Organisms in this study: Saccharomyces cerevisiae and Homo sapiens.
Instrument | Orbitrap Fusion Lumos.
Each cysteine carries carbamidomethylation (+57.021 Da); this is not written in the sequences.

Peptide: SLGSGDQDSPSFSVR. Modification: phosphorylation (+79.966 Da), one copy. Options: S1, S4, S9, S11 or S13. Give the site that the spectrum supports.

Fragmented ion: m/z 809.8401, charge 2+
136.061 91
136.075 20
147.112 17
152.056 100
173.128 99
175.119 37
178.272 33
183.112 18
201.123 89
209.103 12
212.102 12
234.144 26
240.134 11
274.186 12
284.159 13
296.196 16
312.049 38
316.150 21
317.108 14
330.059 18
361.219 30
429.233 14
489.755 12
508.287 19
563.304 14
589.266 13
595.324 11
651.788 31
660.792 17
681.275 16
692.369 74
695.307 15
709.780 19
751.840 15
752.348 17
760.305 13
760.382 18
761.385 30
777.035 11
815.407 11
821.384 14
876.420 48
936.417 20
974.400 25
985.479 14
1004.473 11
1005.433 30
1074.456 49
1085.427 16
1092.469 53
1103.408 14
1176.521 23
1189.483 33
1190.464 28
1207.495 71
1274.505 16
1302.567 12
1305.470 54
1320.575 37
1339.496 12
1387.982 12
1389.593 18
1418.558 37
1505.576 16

The modification sits at S9, so the peptide is SLGSGDQDS(ph)PSFSVR. A modification at S9 accounts for y5 at 595.324 and y6 at 692.369, whereas one at S11 does not. The fragment evidence, y3 at 361.219, y4 at 508.287 and y6 at 692.369, agrees with S9 but not with S13. Supporting ion data: b8 at 760.305, y8 at 974.400 and y11 at 1274.505. Fit: S9, not S4.

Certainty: near certain, 99%
Fragment assignments: y1 (175.12), y2 (274.19), y3 (361.22), y4 (508.29), y5 (595.32), y6 (692.37), y8 (974.40), y11 (1274.51), y12^2+ (681.28), y13 (1418.56), y13^2+ (709.78), b2 (201.12), b8 (760.31), y7-H3PO4 (761.39), y8-H3PO4 (876.42), y9-H3PO4 (1004.47), y9-NH3 (1085.43), y11-H3PO4 (1176.52), y13-H3PO4 (1320.58), y13-H3PO4^2+ (660.79), b2-H2O (183.11), b3-H2O (240.13), a2 (173.13), internal GSGD (317.11)